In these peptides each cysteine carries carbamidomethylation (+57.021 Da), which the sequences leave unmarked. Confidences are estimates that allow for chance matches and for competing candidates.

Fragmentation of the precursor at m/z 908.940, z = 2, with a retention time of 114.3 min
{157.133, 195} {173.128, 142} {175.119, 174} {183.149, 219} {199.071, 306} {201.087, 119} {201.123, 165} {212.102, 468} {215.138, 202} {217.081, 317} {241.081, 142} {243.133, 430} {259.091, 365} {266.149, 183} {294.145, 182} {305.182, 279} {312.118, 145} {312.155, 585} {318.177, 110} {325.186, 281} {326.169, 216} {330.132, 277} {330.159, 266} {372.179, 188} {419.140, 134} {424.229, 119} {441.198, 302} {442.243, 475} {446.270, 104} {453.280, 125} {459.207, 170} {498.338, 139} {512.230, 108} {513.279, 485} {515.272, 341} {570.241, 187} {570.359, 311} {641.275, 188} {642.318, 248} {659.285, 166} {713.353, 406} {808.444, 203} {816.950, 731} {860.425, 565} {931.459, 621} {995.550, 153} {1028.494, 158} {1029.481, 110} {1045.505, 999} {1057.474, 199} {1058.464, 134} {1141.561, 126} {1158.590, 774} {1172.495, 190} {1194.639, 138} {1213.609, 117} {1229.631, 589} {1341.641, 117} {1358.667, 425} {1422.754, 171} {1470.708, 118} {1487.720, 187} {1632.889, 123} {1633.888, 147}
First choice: ESLEEALNAFAEAHGTK (0.99)
Monoisotopic mass: 1815.8639 Da
Explained intensity: 63%
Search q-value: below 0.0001
Measured neutral mass: 1815.865 Da
Annotation: 173.128: internal-SL-CO; 199.071: b2-H2O+; 201.087: internal-EA; 201.123: internal-SL; 215.138: internal-LE-CO; 217.081: b2+; 241.081: internal-EE-H2O; 243.133: internal-LE; 259.091: internal-EE; 305.182: y3+; 312.155: b3-H2O+; 372.179: internal-LEE; 424.229: y4-H2O+; 441.198: b4-H2O+; 442.243: y4+; 459.207: b4+; 513.279: y5+; 570.241: b5-H2O+; 641.275: b6-H2O+; 642.318: y6+; 659.285: b6+; 713.353: y7+; 860.425: y8+; 931.459: y9+; 1028.494: y10-NH3+; 1045.505: y10+; 1141.561: y11-NH3+; 1158.590: y11+; 1229.631: y12+; 1341.641: y13-NH3+; 1358.667: y13+; 1470.708: y14-NH3+; 1487.720: y14+

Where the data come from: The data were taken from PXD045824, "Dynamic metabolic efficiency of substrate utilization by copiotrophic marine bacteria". Organisms in this study: Alteromonas macleodii and Ruegeria pomeroyi DSS-3. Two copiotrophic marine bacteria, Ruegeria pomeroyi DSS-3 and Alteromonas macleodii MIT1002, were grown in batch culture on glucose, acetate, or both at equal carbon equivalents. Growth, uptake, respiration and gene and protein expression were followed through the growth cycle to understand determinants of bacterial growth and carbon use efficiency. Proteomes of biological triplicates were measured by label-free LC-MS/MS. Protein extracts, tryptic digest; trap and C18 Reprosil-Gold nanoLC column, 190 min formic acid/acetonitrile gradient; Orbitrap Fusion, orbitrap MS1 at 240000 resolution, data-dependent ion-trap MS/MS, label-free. The sample: strain: DSS-3; material: cells; medium: acetate. Digestion of the proteins employed trypsin. MS used: Orbitrap Fusion.